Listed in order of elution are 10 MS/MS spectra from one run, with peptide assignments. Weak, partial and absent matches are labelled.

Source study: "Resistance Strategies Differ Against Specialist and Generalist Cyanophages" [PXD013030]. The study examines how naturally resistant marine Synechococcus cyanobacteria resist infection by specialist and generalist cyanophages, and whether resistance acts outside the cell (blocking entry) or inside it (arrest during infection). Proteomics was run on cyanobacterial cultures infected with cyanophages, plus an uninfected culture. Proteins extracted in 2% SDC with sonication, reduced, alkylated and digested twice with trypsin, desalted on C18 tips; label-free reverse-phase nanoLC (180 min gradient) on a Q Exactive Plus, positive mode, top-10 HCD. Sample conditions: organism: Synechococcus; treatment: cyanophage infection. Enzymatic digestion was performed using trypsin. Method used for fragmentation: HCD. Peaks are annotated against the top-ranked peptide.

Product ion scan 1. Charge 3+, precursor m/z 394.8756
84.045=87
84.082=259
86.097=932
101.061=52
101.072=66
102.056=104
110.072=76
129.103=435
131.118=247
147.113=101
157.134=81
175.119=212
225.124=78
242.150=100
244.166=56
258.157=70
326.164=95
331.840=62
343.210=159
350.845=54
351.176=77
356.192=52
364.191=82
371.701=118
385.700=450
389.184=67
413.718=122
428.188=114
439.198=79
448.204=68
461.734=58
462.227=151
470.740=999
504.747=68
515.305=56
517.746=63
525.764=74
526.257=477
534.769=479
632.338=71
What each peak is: 175.12 -> y1 +R | 515.31 -> y4 +PSR | 258.16 -> y4 2+ | 413.72 -> y7 2+ +SSH | 470.74 -> y8 2+ +N | 534.77 -> y9 2+ +Q | 242.15 -> b2 +LQ | 356.19 -> b3 +N | 461.73 -> y8-H2O 2+ | 462.23 -> y8-NH3 2+ | 525.76 -> y9-H2O 2+ | 526.26 -> y9-NH3 2+ | 225.12 -> b2-NH3 | 84.05 -> Q-NH3 immonium | 86.10 -> L/I immonium | 101.07 -> Q immonium | 110.07 -> H immonium
Best match: LQNSSHPSRR with an M+1 precursor - 0.95
Precursor neutral mass: 1181.605 Da (M+1 peak)

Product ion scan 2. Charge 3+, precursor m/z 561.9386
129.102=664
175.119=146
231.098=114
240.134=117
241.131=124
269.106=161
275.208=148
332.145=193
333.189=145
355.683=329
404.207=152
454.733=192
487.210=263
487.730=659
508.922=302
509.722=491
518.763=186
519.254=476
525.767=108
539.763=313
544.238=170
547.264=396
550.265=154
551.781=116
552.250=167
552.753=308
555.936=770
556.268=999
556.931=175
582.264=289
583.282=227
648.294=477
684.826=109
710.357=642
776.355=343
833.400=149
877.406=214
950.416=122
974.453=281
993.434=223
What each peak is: no ion series assigned
Best match: none found
Precursor neutral mass: 1682.794 Da

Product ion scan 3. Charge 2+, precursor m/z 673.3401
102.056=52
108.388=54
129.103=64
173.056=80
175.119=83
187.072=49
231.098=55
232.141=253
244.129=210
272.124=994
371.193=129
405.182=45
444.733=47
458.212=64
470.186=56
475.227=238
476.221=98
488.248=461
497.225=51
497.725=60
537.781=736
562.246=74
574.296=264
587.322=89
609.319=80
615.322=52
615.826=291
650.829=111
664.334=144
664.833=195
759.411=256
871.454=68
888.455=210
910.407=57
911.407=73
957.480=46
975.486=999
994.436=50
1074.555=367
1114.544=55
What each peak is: 175.12 -> y1 +R | 232.14 -> y2 +G | 475.23 -> y4 +NE | 574.30 -> y5 +V | 759.41 -> y6 +K[+57.0215] | 888.46 -> y7 +E | 444.73 -> y7 2+ | 975.49 -> y8 +S | 488.25 -> y8 2+ | 1074.56 -> y9 +V | 537.78 -> y9 2+ | 587.32 -> y10 2+ +V | 615.83 -> y11 2+ +G | 173.06 -> b2 +DG | 272.12 -> b3 +V | 371.19 -> b4 +V | 871.45 -> b8 | 1114.54 -> b10 +NE | 957.48 -> y8-H2O | 244.13 -> a3 | 664.33 -> prec-H2O 2+ | 664.83 -> prec-NH3 2+ | 187.07 -> int(EG) | 102.06 -> E immonium
Best match: DGVVSEK[+57.0215]VNEGR - 0.75
Precursor neutral mass: 1344.666 Da

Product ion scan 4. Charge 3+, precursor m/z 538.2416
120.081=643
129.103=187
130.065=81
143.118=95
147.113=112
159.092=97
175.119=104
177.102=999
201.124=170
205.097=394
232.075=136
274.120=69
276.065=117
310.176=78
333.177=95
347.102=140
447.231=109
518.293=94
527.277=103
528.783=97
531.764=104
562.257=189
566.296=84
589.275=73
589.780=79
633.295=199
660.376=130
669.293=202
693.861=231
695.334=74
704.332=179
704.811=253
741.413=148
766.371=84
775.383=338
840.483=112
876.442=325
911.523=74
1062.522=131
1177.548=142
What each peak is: 147.11 -> y1 +K | 333.18 -> y3 +GE | 518.29 -> y4 +K[+57.0215] | 876.44 -> y8 | 1062.52 -> y9 +W | 531.76 -> y9 2+ | 1177.55 -> y10 +D | 589.28 -> y10 2+ | 704.81 -> y12 2+ +AC[+57.0215] | 205.10 -> b2 +GF | 129.10 -> y1-H2O | 177.10 -> a2 | 232.08 -> int(AC[+57.0215]) | 276.07 -> int(C[+57.0215]D) | 347.10 -> int(AC[+57.0215]D) | 120.08 -> F immonium | 159.09 -> W immonium | 589.78 -> y10 2+ 13C
Best match: GFAC[+57.0215]DWTDAAK[+57.0215]GEK - 0.70; or GFAC[+57.0215]DWTDAAKGE[+57.0215]K - 0.05
The peaks do not settle the modification site.
Precursor neutral mass: 1611.703 Da

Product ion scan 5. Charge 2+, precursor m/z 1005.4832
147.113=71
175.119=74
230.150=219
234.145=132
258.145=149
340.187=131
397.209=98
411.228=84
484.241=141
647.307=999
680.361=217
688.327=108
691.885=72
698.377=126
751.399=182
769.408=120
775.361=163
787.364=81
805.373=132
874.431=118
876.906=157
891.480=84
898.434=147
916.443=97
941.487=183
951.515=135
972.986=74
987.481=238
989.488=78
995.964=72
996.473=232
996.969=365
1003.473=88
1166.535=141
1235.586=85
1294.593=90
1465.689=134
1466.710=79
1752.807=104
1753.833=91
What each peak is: 147.11 -> y1 +K | 234.15 -> y2 +S | 397.21 -> y3 +Y | 484.24 -> y4 +S | 688.33 -> y6 +GF | 775.36 -> y7 +S | 874.43 -> y8 +V | 1003.47 -> y9 +E | 1166.54 -> y10 +Y | 1465.69 -> y13 +GNK | 1752.81 -> y16 +SEA | 876.91 -> y16 2+ | 258.15 -> b2 +[+57.0215]-SL | 1235.59 -> b11 | 230.15 -> a2 | 996.47 -> prec-H2O 2+ | 996.97 -> prec-NH3 2+
Best match: [+57.0215]-SLSEAGNKYEVSGFSYSK - 0.60
Precursor neutral mass: 2008.952 Da

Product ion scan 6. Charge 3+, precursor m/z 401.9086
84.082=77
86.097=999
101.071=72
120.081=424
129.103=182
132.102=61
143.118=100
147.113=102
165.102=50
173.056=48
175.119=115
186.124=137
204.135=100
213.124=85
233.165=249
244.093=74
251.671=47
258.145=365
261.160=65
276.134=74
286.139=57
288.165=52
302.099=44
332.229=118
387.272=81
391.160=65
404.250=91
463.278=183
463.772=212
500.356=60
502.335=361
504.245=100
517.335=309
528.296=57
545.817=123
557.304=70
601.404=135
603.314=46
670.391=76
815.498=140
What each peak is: no ion series assigned
Best match: unidentified
Precursor neutral mass: 1202.704 Da

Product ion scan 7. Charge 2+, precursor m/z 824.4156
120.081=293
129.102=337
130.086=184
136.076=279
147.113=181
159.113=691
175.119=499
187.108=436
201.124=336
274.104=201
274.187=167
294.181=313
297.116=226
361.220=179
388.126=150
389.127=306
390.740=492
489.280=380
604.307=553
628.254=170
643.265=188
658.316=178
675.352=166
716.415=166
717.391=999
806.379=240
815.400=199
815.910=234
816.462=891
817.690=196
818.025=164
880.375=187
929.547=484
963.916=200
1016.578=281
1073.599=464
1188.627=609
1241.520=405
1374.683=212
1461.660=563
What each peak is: 175.12 -> y1 +R | 274.19 -> y2 +V | 361.22 -> y3 +S | 489.28 -> y4 +Q | 604.31 -> y5 +N[+0.9840] | 717.39 -> y6 +L | 816.46 -> y7 +V | 929.55 -> y8 +L | 1016.58 -> y9 +S | 1073.60 -> y10 +G | 1188.63 -> y11 +D | 1374.68 -> y13 +GE | 187.11 -> b2 +SV | 159.11 -> a2 | 815.91 -> prec-NH3 2+ | 201.12 -> int(SL) | 274.10 -> int(SGE)
Best match: SVSGEDGSLVLN[+0.9840]QSVR - 0.98
Precursor error: +3.3 ppm
Precursor neutral mass: 1646.817 Da

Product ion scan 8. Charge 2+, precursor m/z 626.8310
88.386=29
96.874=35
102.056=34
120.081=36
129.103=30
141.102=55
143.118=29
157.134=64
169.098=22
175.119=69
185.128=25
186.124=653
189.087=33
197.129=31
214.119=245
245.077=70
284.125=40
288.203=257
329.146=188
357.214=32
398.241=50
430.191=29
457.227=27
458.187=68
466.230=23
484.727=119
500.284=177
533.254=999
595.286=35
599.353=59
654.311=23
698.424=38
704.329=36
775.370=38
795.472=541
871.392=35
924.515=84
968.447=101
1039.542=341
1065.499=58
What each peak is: 175.12 -> y1 +R | 288.20 -> y2 +I | 500.28 -> y4 +PD | 599.35 -> y5 +V | 698.42 -> y6 +V | 795.47 -> y7 +P | 398.24 -> y7 2+ | 924.52 -> y8 +E | 1039.54 -> y9 +D | 214.12 -> b2 +[+57.0215]-GV | 329.15 -> b3 +D | 458.19 -> b4 +E | 654.31 -> b6 +PV | 186.12 -> a2 | 430.19 -> a4 | 197.13 -> int(PV) | 245.08 -> int(DE) | 102.06 -> E immonium
Best match: [+57.0215]-GVDEPVVPDIR - 0.70
Precursor neutral mass: 1251.647 Da

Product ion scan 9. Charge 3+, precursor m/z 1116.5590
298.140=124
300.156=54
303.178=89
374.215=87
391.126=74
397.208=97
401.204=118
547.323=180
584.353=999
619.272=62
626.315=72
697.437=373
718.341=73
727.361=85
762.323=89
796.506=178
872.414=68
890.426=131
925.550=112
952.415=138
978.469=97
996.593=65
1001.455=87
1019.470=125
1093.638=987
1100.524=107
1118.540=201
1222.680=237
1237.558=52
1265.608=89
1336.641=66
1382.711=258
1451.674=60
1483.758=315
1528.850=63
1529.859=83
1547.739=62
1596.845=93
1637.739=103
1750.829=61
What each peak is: 303.18 -> y2 +QR | 374.22 -> y3 +A | 584.35 -> y5 +PL | 697.44 -> y6 +L | 796.51 -> y7 +V | 925.55 -> y8 +E | 996.59 -> y9 +A | 1093.64 -> y10 +P | 547.32 -> y10 2+ | 1222.68 -> y11 +E | 1382.71 -> y12 +C[+57.0215] | 1483.76 -> y13 +T | 1596.85 -> y14 +L | 401.20 -> b4 | 626.32 -> b6 +PQ | 727.36 -> b7 +T | 890.43 -> b8 +Y | 1019.47 -> b9 +E | 1118.54 -> b10 +V | 1265.61 -> b11 +F | 1336.64 -> b12 +A | 1451.67 -> b13 +D | 1637.74 -> b15 +GE | 1750.83 -> b16 +L | 872.41 -> b8-H2O | 1001.46 -> b9-H2O | 1100.52 -> b10-H2O | 298.14 -> int(EPA) | 300.16 -> int(GEL) | 391.13 -> int(TC[+57.0215]E) | 397.21 -> int(PAEV) | 619.27 -> int(PQTYE) | 718.34 -> int(PQTYEV)
Best match: VSVDPQTYEVFADGELLTC[+57.0215]EPAEVLPLAQR with an M+1 precursor - 0.99
Precursor neutral mass: 3346.655 Da (M+1 peak)

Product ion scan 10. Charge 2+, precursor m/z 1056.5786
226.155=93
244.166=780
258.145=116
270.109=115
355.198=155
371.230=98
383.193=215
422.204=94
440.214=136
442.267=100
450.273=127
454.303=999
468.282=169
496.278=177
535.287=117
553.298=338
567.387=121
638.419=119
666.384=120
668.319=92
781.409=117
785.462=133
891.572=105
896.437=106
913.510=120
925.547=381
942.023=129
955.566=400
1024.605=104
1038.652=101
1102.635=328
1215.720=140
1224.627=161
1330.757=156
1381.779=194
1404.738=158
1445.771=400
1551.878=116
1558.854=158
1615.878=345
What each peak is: 244.17 -> y2 +PK | 454.30 -> y4 +PL | 567.39 -> y5 +L | 638.42 -> y6 +A | 785.46 -> y7 +M[+15.9949] | 955.57 -> y9 +GL | 1102.64 -> y10 +F | 1215.72 -> y11 +L | 1330.76 -> y12 +D | 1445.77 -> y13 +D | 1558.85 -> y14 +L | 1615.88 -> y15 +G | 913.51 -> y17 2+ +PL | 942.02 -> y18 2+ +G | 383.19 -> b4 | 496.28 -> b5 +L | 553.30 -> b6 +G | 666.38 -> b7 +L | 781.41 -> b8 +D | 896.44 -> b9 +D | 226.16 -> y2-H2O | 891.57 -> y9-CH4SO | 1381.78 -> y13-CH4SO | 1551.88 -> y15-CH4SO | 535.29 -> b6-H2O | 258.15 -> a3 | 355.20 -> a4 | 468.28 -> a5 | 270.11 -> int(DGP)
Best match: IDGPLGLDDLFGLM[+15.9949]ALPLPK with an M+1 precursor - 0.99
Precursor neutral mass: 2111.143 Da (M+1 peak)